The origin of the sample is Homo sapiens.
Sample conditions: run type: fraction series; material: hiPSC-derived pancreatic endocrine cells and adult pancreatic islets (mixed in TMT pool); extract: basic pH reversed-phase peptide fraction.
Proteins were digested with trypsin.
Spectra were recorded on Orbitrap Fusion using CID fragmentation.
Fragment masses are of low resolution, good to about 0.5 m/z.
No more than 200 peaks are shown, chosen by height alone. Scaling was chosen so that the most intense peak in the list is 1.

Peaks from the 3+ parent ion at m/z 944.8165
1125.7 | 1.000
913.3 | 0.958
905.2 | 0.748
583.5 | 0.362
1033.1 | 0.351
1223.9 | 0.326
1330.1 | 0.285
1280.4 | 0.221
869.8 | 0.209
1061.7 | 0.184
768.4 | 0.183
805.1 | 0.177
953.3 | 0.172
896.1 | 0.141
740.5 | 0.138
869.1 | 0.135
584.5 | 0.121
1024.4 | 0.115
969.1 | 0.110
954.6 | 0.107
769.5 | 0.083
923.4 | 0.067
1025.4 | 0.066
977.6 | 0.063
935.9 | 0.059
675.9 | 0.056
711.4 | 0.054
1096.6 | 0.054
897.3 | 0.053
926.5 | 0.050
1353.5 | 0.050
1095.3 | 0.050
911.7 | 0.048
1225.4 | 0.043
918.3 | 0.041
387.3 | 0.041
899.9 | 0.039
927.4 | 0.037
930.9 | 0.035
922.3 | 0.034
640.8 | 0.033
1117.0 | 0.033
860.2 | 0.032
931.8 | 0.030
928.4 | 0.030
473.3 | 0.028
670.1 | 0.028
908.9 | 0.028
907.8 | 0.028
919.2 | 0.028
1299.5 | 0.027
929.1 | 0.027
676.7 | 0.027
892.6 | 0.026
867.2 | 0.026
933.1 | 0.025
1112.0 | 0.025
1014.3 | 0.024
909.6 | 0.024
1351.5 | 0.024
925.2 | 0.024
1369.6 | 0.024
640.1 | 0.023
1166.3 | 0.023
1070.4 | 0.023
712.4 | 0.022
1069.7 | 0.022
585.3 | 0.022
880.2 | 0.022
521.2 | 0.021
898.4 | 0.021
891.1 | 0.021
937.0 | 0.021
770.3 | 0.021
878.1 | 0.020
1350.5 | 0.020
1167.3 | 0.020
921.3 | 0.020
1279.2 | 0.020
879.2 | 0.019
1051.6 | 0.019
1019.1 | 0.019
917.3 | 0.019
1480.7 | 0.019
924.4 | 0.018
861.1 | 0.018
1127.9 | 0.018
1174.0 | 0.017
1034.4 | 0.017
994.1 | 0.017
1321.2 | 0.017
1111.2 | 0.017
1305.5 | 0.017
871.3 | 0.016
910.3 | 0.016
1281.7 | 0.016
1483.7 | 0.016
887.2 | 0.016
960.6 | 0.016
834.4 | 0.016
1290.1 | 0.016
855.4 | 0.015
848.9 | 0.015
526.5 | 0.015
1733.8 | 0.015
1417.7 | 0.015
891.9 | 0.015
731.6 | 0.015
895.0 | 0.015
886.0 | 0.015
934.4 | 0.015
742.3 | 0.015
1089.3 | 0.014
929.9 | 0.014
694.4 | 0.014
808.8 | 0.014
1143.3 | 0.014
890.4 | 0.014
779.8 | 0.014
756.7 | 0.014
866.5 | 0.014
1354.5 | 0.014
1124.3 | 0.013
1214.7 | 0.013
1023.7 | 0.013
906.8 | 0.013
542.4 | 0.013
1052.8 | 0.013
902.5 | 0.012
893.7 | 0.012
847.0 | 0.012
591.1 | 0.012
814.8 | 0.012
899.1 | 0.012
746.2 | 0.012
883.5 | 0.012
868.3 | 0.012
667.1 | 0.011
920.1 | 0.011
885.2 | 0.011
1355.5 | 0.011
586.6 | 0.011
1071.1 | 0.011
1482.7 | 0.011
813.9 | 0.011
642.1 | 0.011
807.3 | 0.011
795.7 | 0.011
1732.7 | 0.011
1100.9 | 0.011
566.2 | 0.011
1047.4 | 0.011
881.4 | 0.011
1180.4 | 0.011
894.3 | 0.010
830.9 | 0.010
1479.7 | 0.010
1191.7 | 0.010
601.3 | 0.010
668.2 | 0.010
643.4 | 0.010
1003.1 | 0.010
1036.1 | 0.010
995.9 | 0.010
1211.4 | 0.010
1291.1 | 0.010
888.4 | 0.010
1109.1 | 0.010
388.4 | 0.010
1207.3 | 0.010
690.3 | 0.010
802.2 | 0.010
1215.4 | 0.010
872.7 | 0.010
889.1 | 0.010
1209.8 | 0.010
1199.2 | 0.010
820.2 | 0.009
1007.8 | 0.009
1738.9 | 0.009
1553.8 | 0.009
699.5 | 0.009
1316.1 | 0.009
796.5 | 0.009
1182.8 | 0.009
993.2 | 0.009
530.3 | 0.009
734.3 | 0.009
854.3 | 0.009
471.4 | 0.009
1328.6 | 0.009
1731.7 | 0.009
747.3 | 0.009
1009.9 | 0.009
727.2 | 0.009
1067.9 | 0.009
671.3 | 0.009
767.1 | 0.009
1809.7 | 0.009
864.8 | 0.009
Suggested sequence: (tmt)-QLAQHDEDLAEEEAAGQGQPVLVR
Certainty: secure, 99%
Competing matches: -
Elemental formula: C117[13C]4H195N34[15N]O43
Monoisotopic mass: 2831.4253 Da
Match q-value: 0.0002
Protein's organism: Homo sapiens
Precursor neutral mass: 2831.428 Da
Order not fixed by the main ion series: Q1-Q4, H5-D6, E7-D8, P20-V21
Interpreted peaks:
* 387.3 = y3
* 388.4 = y3 13C
* 583.5 = b8++ or y5
* 640.1 = b9++
* 670.1 = b4
* 671.3 = b4 13C
* 711.4 = y6
* 712.4 = y6 13C
* 740.5 = b11++
* 768.4 = y7
* 769.5 = y7 13C
* 805.1 = b12++
* 869.8 = b13++
* 905.2 = b14++
* 922.3 = b6
* 953.3 = y9
* 969.1 = b16++
* 1024.4 = y10
* 1025.4 = y10 13C
* 1033.1 = b17++
* 1061.7 = b18++
* 1125.7 = b19++
* 1166.3 = b8
* 1167.3 = b8 13C
* 1223.9 = b21++
* 1280.4 = b22++
* 1330.1 = b23++
* 1350.5 = b10
* 1353.5 = y13
* 1354.5 = y13 13C